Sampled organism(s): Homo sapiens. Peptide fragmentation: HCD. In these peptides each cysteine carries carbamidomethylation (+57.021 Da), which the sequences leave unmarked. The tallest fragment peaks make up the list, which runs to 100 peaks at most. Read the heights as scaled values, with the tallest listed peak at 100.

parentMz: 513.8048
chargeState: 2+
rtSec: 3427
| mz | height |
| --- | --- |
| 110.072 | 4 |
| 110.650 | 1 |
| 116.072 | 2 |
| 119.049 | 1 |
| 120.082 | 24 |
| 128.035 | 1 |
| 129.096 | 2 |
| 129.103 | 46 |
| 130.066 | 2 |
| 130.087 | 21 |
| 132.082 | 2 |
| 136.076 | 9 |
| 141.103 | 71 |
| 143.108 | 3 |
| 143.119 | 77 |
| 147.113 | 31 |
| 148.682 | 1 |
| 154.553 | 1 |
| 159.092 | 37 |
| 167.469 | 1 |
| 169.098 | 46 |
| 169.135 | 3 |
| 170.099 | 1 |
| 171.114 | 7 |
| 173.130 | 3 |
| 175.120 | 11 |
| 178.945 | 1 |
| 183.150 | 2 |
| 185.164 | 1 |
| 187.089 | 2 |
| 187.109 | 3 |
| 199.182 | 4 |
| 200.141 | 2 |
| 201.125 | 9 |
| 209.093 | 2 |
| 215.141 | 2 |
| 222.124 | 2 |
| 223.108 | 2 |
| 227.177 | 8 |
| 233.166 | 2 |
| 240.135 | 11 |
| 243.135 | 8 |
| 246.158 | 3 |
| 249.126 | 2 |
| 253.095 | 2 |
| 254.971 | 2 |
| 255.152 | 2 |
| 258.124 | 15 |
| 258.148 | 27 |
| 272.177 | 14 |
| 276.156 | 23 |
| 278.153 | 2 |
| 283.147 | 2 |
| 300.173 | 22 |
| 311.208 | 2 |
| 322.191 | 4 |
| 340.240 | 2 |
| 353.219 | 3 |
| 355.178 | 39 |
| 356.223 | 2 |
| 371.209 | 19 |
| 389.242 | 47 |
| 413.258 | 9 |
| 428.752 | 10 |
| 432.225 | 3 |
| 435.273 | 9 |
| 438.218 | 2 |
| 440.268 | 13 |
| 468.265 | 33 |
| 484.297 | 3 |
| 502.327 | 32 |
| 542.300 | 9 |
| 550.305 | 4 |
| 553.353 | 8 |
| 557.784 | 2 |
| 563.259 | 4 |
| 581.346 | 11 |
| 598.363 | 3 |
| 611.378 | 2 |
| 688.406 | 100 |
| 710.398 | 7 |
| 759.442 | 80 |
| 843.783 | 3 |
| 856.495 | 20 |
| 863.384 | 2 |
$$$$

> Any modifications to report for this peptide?
No, none.

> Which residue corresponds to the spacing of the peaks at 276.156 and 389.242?
A difference of 113.086 is observed; it matches leucine or isoleucine (L/I), residue mass 113.084.

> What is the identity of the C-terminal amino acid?
Lysine (K).

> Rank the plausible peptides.
- GLPAWLLEK (very high, 99%)

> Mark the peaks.
129.103 -> y1-H2O+ | 130.087 -> y1-NH3+ | 141.103 -> int PA-CO | 143.119 -> a2+ | 147.113 -> y1+ | 159.092 -> imm. W | 169.098 -> int PA | 170.099 -> int PA M+1 | 171.114 -> b2+ | 199.182 -> int LL-CO | 215.141 -> int LE-CO | 227.177 -> int LL | 243.135 -> int LE | 258.124 -> int AW | 258.148 -> y2-H2O+ | 272.177 -> int WL-CO | 276.156 -> y2+ | 300.173 -> int WL | 355.178 -> int PAW | 371.209 -> int AWL | 389.242 -> y3+ | 413.258 -> int WLL | 428.752 -> y7++ | 468.265 -> int LPAW | 484.297 -> int AWLL | 502.327 -> y4+ | 542.300 -> int WLLE | 581.346 -> int PAWLL | 688.406 -> y5+ | 759.442 -> y6+ | 856.495 -> y7+

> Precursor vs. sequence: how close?
theoretical_mz=513.8028; error=+4.0 ppm.

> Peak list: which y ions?
y1, y2, y3, y4, y5, y6 and y7.

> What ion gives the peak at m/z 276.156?
The ion y2+ gives the peak at m/z 276.156; it corresponds to the last 2 residues (EK), charge 1+.